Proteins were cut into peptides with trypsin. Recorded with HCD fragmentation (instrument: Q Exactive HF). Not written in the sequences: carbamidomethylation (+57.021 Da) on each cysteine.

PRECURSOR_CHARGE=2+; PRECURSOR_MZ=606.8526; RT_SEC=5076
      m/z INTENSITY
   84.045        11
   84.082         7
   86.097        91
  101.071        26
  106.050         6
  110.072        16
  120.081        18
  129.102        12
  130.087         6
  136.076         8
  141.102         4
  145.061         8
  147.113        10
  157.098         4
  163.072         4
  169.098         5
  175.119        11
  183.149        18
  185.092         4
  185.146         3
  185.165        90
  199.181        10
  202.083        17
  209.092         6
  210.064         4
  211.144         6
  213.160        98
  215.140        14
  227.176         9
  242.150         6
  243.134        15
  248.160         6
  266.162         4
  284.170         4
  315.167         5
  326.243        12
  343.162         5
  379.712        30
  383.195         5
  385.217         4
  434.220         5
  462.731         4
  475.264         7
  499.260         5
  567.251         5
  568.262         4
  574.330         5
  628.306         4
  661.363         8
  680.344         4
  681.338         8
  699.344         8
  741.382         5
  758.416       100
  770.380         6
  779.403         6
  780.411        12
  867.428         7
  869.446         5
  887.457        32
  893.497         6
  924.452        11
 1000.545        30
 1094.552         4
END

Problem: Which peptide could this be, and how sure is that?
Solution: VLIEPSVNSVR (confidence 99%)

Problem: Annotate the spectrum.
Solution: 84.045 (imm(E-H2O)), 86.097 (imm(L/I)), 157.098 (int(PS-CO)), 175.119 (y1), 185.092 (int(PS)), 185.165 (a2), 199.181 (int(LI-CO)), 202.083 (int(NS)), 213.160 (b2), 215.140 (int(IE-CO)), 227.176 (int(LI)), 243.134 (int(IE)), 326.243 (b3), 379.712 (y7^2), 475.264 (y4), 574.330 (y5), 661.363 (y6), 741.382 (y7-NH3), 758.416 (y7), 869.446 (y8-H2O), 887.457 (y8), 1000.545 (y9)
Likely co-fragmented peptide: VIQPLGDGLGPAAENTHK, 3+, precursor 606.32. Ions: 147.113 (y1), 284.170 (y2), 385.217 (y3), 499.260 (y4), 628.306 (y5), 699.344 (y6), 770.380 (y7), 867.428 (y8), 924.452 (y9), 1094.552 (y11)